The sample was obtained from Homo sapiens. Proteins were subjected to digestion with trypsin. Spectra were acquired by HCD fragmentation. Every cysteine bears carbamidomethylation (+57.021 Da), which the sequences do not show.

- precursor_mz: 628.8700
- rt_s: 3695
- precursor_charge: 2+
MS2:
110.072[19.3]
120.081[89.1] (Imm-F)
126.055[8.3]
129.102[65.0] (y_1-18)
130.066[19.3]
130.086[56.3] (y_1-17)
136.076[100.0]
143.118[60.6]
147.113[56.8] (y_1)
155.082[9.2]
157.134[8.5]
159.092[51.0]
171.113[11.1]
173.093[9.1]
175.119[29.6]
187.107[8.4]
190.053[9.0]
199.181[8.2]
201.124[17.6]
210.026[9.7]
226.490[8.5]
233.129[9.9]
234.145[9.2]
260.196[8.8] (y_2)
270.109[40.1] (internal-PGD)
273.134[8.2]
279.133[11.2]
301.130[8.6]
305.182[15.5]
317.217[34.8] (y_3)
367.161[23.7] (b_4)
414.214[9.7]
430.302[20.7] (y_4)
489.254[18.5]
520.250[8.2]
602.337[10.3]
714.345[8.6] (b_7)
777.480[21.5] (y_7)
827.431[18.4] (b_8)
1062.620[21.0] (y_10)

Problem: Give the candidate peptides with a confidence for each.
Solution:
1. PPGDLFSLIGLK | very likely, 90%

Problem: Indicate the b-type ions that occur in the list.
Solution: b4, b7 and b8.